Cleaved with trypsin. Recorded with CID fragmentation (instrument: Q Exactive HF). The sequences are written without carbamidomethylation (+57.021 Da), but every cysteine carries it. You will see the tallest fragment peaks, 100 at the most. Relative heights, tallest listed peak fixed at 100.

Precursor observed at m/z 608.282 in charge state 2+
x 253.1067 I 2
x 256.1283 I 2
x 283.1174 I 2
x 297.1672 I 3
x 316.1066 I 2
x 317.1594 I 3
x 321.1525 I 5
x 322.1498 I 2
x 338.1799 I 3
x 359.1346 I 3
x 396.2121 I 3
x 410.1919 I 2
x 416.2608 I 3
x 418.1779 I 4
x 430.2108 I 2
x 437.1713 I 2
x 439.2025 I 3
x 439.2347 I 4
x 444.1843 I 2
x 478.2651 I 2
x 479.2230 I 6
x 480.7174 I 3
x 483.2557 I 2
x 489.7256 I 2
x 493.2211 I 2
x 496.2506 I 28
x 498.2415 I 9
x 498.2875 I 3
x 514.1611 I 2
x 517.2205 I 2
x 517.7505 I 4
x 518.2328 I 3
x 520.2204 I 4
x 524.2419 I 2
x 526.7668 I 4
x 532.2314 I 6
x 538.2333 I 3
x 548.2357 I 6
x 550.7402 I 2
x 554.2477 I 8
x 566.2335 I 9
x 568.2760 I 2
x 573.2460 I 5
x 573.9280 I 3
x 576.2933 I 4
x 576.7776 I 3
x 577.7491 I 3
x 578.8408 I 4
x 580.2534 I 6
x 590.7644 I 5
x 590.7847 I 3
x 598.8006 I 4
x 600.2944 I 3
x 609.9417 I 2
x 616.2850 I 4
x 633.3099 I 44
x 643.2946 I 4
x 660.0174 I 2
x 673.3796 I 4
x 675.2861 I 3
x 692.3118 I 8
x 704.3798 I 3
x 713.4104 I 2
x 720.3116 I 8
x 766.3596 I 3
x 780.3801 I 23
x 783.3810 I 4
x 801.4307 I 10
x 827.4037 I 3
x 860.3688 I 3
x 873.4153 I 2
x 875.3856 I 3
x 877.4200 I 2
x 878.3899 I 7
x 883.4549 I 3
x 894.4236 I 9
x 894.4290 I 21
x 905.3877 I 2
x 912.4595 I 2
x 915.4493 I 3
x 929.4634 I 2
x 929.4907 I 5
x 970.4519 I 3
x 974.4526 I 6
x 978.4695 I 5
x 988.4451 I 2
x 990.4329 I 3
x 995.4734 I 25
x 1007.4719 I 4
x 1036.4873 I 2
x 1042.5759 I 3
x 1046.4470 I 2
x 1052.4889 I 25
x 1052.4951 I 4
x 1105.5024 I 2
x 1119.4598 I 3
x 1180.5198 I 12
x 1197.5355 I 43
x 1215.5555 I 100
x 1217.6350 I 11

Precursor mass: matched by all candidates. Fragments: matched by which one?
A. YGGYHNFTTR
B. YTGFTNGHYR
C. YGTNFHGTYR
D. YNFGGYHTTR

Answer: C

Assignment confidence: 99%
Annotated peaks: 317.1594 -> y5²⁺, 321.1525 -> y2-NH3, 338.1799 -> y2, 418.1779 -> b4-H2O, 439.2025 -> y7-NH3²⁺, 439.2347 -> y3, 479.2230 -> y4-NH3, 489.7256 -> y8-NH3²⁺, 496.2506 -> y4, 498.2415 -> y8²⁺, 517.7505 -> y9-H2O²⁺, 518.2328 -> y9-NH3²⁺, 566.2335 -> b5-NH3, 616.2850 -> y5-NH3, 633.3099 -> y5, 692.3118 -> a6, 720.3116 -> b6, 780.3801 -> y6, 860.3688 -> b8-H2O, 878.3899 -> b8, 894.4236 -> y7, 995.4734 -> y8, 1052.4889 -> y9, 1215.5555 -> parent